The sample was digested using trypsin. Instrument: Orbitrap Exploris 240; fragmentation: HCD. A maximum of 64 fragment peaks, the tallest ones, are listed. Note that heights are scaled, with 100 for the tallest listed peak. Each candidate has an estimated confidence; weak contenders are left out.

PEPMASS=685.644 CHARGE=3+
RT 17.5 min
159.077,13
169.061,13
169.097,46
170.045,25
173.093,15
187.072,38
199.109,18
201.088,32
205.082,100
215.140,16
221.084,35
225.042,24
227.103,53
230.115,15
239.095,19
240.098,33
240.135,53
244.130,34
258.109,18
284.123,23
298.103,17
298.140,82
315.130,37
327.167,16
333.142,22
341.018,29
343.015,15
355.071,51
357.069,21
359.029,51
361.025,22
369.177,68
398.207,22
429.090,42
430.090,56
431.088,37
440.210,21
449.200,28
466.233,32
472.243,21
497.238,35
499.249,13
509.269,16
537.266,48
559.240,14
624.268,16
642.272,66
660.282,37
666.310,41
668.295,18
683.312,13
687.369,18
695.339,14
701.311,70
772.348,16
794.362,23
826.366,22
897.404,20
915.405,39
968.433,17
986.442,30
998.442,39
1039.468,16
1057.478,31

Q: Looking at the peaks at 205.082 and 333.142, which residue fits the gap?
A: The step is 128.060; glutamine (Q) has residue mass 128.059 and matches it.

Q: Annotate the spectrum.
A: y2 +GE = 205.082; y3 +Q = 333.142; y7 = 701.311; y8 +A = 772.348; y10 +PE = 998.442; b2 +EA = 201.088; b5 +TEQ = 559.240; b6 +T = 660.282; b9 +PSA = 915.405; b10 +A = 986.442; b11 +A = 1057.478; y2-H2O = 187.072; y3-H2O = 315.130; b3-H2O = 284.123; b6-H2O = 642.272; b8-H2O = 826.366; b10-H2O = 968.433; b11-H2O = 1039.468; a2 = 173.093; internal SAA = 230.115; internal AAP = 240.135; internal APE = 298.140; internal QTP = 327.167; internal AAPE = 369.177; internal PEAPA = 466.233; internal PAAEQ = 497.238; internal PEAPAA = 537.266

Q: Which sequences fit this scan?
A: EATEQTPSAAAPEAPAAEQGE
ID confidence: high

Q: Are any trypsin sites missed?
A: Count: 0.